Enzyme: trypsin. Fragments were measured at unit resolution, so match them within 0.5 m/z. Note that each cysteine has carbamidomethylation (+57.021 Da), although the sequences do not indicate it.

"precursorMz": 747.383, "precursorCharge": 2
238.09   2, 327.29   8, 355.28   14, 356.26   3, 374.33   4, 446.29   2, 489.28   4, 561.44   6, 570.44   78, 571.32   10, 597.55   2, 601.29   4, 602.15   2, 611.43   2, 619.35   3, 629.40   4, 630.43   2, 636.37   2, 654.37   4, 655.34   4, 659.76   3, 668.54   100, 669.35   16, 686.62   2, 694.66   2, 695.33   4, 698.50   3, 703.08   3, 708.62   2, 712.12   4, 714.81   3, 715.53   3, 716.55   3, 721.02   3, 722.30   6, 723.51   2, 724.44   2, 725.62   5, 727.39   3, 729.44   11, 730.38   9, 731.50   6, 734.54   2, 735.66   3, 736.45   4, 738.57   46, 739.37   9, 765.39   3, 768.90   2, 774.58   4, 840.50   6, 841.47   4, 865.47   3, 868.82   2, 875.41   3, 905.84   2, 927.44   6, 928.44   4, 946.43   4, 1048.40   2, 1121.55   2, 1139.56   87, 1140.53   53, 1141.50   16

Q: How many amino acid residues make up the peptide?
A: Residue count: 15.

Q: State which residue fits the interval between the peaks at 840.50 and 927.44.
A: A residue mass of 87.03, that of serine (S), matches the observed gap of 86.94.

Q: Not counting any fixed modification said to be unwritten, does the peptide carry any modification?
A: No modifications to list.

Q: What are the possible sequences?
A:
* GTPVPDSPNPTGNLK: 99%

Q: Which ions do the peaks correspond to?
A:
* 238.09 = b3-18
* 327.29 = a4
* 355.28 = b4
* 374.33 = y3
* 570.44 = y11(2+)
* 611.43 = y6-18
* 629.40 = y6
* 636.37 = b7-18
* 654.37 = b7
* 668.54 = y13(2+)
* 738.57 = prec-18(2+)
* 840.50 = y8
* 841.47 = y8 M+1
* 865.47 = b9
* 927.44 = y9
* 928.44 = y9 M+1
* 1121.55 = y11-18
* 1139.56 = y11
* 1140.53 = y11 M+1

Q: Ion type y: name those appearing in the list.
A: y3, y6, y8, y9, y11 and y13.

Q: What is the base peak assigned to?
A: Assignment for m/z 668.54: y13(2+), i.e. the last 13 residues (PVPDSPNPTGNLK), charge 2+.

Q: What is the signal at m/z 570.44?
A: You are looking at y11(2+) at m/z 570.44, which corresponds to the last 11 residues (PDSPNPTGNLK), charge 2+.

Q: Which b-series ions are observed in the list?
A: b4, b7 and b9.